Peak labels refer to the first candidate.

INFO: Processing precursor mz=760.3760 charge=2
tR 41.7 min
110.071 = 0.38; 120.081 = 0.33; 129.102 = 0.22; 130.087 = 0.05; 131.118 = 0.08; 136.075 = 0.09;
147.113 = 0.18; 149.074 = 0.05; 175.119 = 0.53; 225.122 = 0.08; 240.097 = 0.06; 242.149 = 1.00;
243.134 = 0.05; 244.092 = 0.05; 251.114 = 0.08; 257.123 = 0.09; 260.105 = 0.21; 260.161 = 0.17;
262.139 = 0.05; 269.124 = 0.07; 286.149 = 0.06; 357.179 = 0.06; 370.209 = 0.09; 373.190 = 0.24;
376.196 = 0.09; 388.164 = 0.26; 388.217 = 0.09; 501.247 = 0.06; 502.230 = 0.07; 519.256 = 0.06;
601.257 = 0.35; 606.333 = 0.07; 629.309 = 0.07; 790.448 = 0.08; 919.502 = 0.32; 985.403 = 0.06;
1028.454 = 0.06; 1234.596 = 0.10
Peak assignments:
- 175.119: y1
- 606.333: y5
- 790.448: y7
- 919.502: y8
- 1234.596: y11
- 286.149: b2
- 601.257: b5
- 1028.454: b9
- 376.196: y3-NH3
- 269.124: b2-NH3
- 120.081: immonium F
Possible peptides:
1. ERAEDEAINVFAR: 0.99
Modified residues: none; Mass error: -3.4 ppm; Bond coverage: 6 of 12; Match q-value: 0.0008; Organism: Escherichia coli; Measured neutral mass: 1518.737 Da

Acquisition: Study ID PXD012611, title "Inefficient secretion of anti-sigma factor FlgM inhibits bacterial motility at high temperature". Biological source: Escherichia coli. The sample: run type: fraction series; material: cells; pool: peptides of all growth temperatures (37°C and 42°C); extract: high pH reversed-phase peptide fraction. The proteins had been digested by trypsin. Data were collected on Q Exactive.